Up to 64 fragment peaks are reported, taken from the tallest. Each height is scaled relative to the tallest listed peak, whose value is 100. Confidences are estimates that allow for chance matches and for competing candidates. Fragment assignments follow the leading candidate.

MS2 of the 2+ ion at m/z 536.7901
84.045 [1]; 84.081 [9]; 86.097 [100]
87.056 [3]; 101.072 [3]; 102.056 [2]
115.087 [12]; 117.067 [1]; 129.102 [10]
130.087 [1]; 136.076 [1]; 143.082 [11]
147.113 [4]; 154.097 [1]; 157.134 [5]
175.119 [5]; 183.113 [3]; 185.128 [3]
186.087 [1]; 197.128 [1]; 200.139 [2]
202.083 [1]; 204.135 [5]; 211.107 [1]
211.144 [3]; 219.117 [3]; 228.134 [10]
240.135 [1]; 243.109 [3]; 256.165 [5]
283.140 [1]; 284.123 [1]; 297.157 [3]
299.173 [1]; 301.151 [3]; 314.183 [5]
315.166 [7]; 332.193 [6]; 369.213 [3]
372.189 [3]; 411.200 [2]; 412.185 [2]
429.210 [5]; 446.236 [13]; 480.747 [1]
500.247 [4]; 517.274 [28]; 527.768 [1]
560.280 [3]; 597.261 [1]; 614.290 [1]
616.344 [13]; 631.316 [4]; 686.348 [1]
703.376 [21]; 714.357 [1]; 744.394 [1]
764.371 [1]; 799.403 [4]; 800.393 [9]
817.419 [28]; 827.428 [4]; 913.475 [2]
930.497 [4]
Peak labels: 84.045 (Q-NH3 immonium), 84.081 (K-NH3 immonium), 86.097 (L/I immonium), 87.056 (N immonium), 101.072 (Q immonium), 115.087 (a2), 129.102 (y1-H2O), 130.087 (y1-NH3), 143.082 (b2), 147.113 (y1), 157.134 (int(AI-CO)), 185.128 (int(AI)), 186.087 (int(AN)), 200.139 (int(IN-CO)), 202.083 (int(NS)), 204.135 (y2), 228.134 (int(IN)), 243.109 (int(NQ)), 256.165 (b3), 283.140 (int(NSV-H2O)), 299.173 (int(AIN)), 301.151 (int(NSV)), 314.183 (y3-H2O), 315.166 (y3-NH3), 332.193 (y3), 372.189 (int(NSVA)), 429.210 (y4-NH3), 446.236 (y4), 500.247 (y5-NH3), 517.274 (y5), 616.344 (y6), 686.348 (y7-NH3), 703.376 (y7), 799.403 (y8-H2O), 800.393 (y8-NH3), 817.419 (y8), 913.475 (y9-NH3), 930.497 (y9)
Top hit: AAINSVANQGK (99%)
PTMs: none
Chemical formula: C44H77N15O16
Precursor mass error: -1.5 ppm
Explained intensity: 87%
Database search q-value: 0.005
Neutral mass: 1071.566 Da
Residues whose order the peaks leave open: none

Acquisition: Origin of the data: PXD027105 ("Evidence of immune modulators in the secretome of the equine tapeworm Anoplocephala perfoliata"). Experimental condition: organism: Anoplocephala perfoliata; material: excretory-secretory products (culture supernatant of adult worms); medium: supplemented DMEM; time: 5 h in vitro maintenance. For digestion, trypsin was used. The experiment used Q Exactive HF as its mass spectrometer.